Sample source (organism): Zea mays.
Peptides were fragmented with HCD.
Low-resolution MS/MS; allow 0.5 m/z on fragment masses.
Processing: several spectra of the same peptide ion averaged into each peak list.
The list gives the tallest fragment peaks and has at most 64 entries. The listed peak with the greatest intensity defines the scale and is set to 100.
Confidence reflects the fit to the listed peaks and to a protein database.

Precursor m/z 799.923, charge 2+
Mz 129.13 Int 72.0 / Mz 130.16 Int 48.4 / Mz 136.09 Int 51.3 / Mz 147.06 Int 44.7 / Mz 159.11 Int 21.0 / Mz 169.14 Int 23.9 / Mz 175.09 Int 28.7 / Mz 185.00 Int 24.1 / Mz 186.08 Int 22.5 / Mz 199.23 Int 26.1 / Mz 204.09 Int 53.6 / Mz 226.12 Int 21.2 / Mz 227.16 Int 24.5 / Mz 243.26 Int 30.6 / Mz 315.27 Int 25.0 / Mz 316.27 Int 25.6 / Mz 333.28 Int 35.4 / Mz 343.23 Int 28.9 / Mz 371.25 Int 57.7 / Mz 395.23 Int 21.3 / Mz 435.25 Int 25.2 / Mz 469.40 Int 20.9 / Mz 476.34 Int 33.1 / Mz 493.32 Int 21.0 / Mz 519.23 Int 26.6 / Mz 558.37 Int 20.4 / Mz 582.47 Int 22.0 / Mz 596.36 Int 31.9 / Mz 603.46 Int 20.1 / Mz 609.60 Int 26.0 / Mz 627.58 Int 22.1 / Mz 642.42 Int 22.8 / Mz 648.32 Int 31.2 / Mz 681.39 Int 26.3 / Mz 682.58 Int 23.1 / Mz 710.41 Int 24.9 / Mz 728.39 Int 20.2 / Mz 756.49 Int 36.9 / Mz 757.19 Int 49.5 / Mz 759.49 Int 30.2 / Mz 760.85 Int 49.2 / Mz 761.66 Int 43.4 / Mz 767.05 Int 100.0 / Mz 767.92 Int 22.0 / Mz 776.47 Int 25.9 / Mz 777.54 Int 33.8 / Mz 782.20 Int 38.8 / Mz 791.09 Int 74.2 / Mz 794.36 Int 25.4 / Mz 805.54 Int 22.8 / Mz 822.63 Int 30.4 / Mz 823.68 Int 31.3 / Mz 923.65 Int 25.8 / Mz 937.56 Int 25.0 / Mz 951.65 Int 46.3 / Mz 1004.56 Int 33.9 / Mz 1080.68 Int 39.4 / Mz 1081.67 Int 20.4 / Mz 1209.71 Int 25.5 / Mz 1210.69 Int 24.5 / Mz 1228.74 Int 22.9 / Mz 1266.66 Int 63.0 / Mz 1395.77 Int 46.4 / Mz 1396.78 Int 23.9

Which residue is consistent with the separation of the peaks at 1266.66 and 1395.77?
Observed 129.11, residue mass 129.04, matched to glutamate (E).

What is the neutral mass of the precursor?
Neutral mass: 1597.831 Da; formula: (m/z − 1.00728) × 2.

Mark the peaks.
147.06 -> y(1) +K; 204.09 -> y(2) +G; 333.28 -> y(3) +E; 519.23 -> y(5) +GE; 648.32 -> y(6) +E; 777.54 -> y(7) +E; 1228.74 -> y(11); 371.25 -> b(3) +RTI; 596.36 -> b(5) +PQ; 822.63 -> b(7) +LL; 951.65 -> b(8) +E; 476.34 -> b(8)²⁺; 1080.68 -> b(9) +E; 1266.66 -> b(11) +GE; 1395.77 -> b(12) +E; 315.27 -> y(3)-H2O; 316.27 -> y(3)-NH3; 493.32 -> y(9)-H2O²⁺; 805.54 -> b(7)-NH3; 129.13 -> a(1); 343.23 -> a(3); 681.39 -> a(6); 791.09 -> precursor-H2O²⁺; 1081.67 -> b(9) M+1; 1396.78 -> b(12) M+1

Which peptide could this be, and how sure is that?
RTIPQLLEEGEEGK (prob. 98%)

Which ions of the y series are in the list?
y1, y2, y3, y5, y6, y7 and y11.

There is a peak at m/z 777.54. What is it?
The signal at m/z 777.54 corresponds to y(7), namely the last 7 residues (EEGEEGK), charge 1+.

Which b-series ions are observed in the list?
b3, b5, b7, b8, b9, b11 and b12.